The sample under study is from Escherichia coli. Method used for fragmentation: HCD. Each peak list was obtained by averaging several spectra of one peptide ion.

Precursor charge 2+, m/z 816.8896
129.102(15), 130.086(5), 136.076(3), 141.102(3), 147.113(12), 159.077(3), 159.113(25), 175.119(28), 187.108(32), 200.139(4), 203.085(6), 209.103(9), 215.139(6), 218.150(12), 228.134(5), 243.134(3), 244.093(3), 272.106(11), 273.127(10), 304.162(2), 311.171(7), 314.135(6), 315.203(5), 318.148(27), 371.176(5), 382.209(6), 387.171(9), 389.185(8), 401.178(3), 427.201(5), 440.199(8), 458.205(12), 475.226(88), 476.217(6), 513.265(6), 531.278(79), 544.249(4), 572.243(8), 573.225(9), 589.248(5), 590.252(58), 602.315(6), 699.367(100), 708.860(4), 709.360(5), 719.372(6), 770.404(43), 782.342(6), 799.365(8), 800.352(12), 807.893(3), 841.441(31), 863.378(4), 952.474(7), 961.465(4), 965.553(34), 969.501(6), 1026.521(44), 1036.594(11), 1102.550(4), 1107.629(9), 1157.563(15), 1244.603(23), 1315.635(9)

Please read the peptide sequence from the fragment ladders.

The precursor ion (m/z 816.8896, charge 2+) has a neutral mass of 1631.765 Da.

Start at 19.018 (water plus a proton) and follow the y series from the C-terminus:
y1 147.113: +128.095 = K
y2 218.150: +71.037 = A
y? 531.278: +313.128 = an unassigned stretch
y? 602.315: +71.037 = A
y? 699.367: +97.052 = P
y? 770.404: +71.037 = A
y? 841.441: +71.037 = A
y? 969.501: +128.060 = Q
y? 1026.521: +57.020 = G
y? 1157.563: +131.042 = M
y? 1244.603: +87.040 = S
y? 1315.635: +71.032 = A
From the last y ion to the whole peptide (MH+): 317.14 = a gap that may be M + W (this step gives no order)

From the N-terminus, the b series, with one proton (1.007) as its origin:
b2 187.108: +186.101 = a gap that may be S + V (this step gives no order)
b3 318.148: +131.040 = M
b4 389.185: +71.037 = A
b5 476.217: +87.032 = S
b? 863.378: +387.161 = an unassigned stretch

Partial sequence: <186.101>MASMGQAAPA<313.128>AK.

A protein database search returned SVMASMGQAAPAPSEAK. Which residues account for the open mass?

186.101: SV, 186.100 by calculation
313.128: PSE, 313.127 by calculation
Peptide mass: 1631.765 Da (calculated).

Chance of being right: 0.99
Annotation:
  129.10 y1-H2O
  130.09 y1-NH3
  147.11 y1
  159.08 internal-AS
  159.11 a2
  187.11 b2
  200.14 y2-H2O
  203.09 internal-MA
  218.15 y2
  311.17 internal-AAPA
  314.14 internal-PSE
  318.15 b3
  371.18 b4-H2O
  389.19 b4
  458.21 b5-H2O
  476.22 b5
  513.27 y5-H2O
  531.28 y5
  589.25 b6-H2O
  602.32 y6
  699.37 y7
  770.40 y8
  841.44 y9
  863.38 b9
  952.47 y10-NH3
  969.50 y10
  1026.52 y11
  1157.56 y12
  1244.60 y13
  1315.64 y14